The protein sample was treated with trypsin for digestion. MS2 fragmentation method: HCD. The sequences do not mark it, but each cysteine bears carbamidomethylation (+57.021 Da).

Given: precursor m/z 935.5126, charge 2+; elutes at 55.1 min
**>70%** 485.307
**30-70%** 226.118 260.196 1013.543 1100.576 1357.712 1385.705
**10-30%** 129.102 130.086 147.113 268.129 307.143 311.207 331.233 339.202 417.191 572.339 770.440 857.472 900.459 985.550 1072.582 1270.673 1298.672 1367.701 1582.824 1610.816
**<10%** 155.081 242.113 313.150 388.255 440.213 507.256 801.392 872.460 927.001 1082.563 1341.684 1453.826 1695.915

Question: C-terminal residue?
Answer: K (lysine).

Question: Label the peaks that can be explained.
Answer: {"129.102": "y1-H2O", "130.086": "y1-NH3", "147.113": "y1", "155.081": "internal-PG", "226.118": "internal-PGA", "242.113": "internal-SPG", "260.196": "y2", "313.150": "internal-SPGA", "331.233": "y3", "339.202": "internal-PGAL", "388.255": "y4", "417.191": "b3", "440.213": "internal-PTSPG", "485.307": "y5", "572.339": "y6", "770.440": "y8", "801.392": "b7", "857.472": "y9", "872.460": "a8", "900.459": "b8", "927.001": "p-NH3^2", "985.550": "a9", "1013.543": "b9", "1072.582": "a10", "1082.563": "b10-H2O", "1100.576": "b10", "1270.673": "a12", "1298.672": "b12", "1357.712": "a13", "1367.701": "b13-H2O", "1385.705": "b13", "1453.826": "y15", "1582.824": "a16", "1610.816": "b16"}

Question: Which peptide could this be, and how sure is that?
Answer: MERPSISVISPTSPGALK, probability 0.99

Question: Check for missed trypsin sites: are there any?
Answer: No site was missed.

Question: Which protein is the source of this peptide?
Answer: Regulating synaptic membrane exocytosis protein 1 (RIMS1, Q86UR5), residues 719 to 736.

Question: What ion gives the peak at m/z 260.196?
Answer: The peak at m/z 260.196 is assigned to y2, which represents the last 2 residues (LK), charge 1+.

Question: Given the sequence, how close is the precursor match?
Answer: Compared with the calculated m/z (935.5088), the error amounts to +4.1 ppm.